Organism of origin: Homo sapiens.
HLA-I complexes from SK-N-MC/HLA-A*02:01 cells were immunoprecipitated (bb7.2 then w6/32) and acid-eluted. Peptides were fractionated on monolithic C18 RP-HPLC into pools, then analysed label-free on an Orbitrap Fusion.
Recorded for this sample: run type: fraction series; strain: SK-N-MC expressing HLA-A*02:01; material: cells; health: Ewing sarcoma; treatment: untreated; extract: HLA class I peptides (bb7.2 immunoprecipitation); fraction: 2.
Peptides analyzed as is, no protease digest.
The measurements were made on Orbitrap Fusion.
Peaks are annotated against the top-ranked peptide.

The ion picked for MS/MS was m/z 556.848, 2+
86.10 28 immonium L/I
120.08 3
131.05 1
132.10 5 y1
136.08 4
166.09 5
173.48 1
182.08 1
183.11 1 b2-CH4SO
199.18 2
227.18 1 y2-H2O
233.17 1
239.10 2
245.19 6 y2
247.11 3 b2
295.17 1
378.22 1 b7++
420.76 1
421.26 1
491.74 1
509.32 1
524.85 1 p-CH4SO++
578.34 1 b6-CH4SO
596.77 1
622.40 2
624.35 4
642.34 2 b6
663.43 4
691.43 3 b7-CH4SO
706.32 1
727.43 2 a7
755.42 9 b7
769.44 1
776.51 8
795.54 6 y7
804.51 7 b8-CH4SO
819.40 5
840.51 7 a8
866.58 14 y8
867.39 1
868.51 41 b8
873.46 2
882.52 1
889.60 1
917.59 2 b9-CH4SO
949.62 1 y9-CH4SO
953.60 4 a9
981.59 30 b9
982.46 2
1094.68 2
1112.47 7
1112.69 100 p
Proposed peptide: VM(+15.99)APRALLLL - very strong, 99%
Mods: oxidation on M2; Matched intensity: 79%; Bond coverage: 6 of 9; Protein's organism: Homo sapiens; Neutral mass: 1111.681 Da